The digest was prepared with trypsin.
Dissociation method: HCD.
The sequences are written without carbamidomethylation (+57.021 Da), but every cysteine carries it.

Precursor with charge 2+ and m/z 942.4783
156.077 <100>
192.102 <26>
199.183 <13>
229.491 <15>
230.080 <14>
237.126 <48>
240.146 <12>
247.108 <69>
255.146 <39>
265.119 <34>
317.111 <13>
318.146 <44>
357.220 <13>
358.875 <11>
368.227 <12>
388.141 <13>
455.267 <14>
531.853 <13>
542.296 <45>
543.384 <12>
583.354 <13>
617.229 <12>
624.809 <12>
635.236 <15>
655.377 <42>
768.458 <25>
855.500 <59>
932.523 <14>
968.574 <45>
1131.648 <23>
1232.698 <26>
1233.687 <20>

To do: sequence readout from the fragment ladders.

The precursor, m/z 942.4783 with charge state 2+, has neutral mass 1882.942 Da.

y series read C-terminus first; origin at water plus a proton (19.018):
y1 156.077: +137.059 = H
y2 255.146: +99.069 = V
y3 368.227: +113.081 = L/I
y4 455.267: +87.040 = S
y5 542.296: +87.029 = S
y6 655.377: +113.081 = L/I
y7 768.458: +113.081 = L/I
y8 855.500: +87.042 = S
y9 968.574: +113.074 = L/I
y10 1131.648: +163.074 = Y
y11 1232.698: +101.050 = T
From the last y ion up to MH+: 651.25 = residues left unassigned

So far the sequence reads [gap 651.25]TYLSLLSSLVH, with masses in place of the unread parts. Any L could be I.

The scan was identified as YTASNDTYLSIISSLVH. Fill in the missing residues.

YTASND weighs 651.250, for the gap of 651.25.
Calculated mass 1882.931 Da; observed 1882.942 Da.

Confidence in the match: 99%
Peak assignments: 156.077 y1; 237.126 a2; 247.108 b2-H2O; 255.146 y2; 265.119 b2; 317.111 internal SND; 318.146 b3-H2O; 368.227 y3; 455.267 y4; 542.296 y5; 635.236 b6-NH3; 655.377 y6; 768.458 y7; 855.500 y8; 968.574 y9; 1131.648 y10; 1232.698 y11